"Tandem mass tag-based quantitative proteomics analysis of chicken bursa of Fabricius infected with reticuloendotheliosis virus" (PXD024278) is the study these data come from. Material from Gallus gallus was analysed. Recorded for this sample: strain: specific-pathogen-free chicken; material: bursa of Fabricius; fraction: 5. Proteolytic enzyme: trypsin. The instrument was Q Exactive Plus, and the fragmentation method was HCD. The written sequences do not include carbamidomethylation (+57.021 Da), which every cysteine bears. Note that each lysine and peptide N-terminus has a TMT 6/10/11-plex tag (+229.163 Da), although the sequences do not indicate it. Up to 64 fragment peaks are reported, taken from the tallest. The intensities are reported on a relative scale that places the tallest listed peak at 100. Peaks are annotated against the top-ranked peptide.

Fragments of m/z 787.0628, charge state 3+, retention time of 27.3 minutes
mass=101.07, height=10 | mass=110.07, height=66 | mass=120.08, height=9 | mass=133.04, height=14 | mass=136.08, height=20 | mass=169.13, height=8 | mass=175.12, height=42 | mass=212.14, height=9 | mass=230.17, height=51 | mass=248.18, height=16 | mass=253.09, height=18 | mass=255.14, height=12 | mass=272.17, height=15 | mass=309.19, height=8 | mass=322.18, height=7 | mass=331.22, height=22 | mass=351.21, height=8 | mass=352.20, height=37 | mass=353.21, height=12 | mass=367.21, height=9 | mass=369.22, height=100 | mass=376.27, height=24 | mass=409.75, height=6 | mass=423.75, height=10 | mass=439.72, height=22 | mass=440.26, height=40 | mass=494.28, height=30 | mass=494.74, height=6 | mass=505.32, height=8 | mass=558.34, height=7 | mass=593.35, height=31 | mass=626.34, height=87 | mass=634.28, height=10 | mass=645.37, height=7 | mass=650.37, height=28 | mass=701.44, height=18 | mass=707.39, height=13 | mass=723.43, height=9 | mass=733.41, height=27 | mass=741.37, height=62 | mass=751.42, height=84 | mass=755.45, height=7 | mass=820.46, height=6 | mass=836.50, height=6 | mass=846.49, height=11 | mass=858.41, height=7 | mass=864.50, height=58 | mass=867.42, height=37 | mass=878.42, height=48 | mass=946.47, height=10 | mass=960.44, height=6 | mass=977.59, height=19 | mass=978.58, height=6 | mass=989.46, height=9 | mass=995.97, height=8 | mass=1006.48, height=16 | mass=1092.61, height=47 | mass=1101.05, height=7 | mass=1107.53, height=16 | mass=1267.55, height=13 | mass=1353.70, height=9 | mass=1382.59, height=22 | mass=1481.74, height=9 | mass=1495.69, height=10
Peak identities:
Q immonium 101.07
H immonium 110.07
C(cam) immonium 133.04
Y immonium 136.08
y_1 175.12
cleaved tag 230.17
int HD 253.09
y_2-NH3 255.14
y_2 272.17
b_1 331.22
y_3-H2O 351.21
y_3-NH3 352.20
y_3 369.22
y_7++ 439.72
y_4 440.26
b_2 494.28
y_8-H2O++ 494.74
b_3 593.35
y_5 626.34
y_10++ 634.28
b_4 650.37
b_5-H2O 733.41
y_6 741.37
b_5 751.42
b_6-H2O 846.49
b_6 864.50
b_13++ 867.42
y_7 878.42
b_7 977.59
y_8-NH3 989.46
b_15++ 995.97
y_8 1006.48
b_8 1092.61
y_9 1107.53
y_10 1267.55
b_10 1353.70
y_11 1382.59
b_11 1481.74
Peptide call: TYVGTLLDCTQHDWAPPR - 0.99
Mods: only the fixed ones | Intensity explained: 83% | Cleavages seen: 17 of 17 | Taxon: Gallus gallus | Neutral mass: 2358.167 Da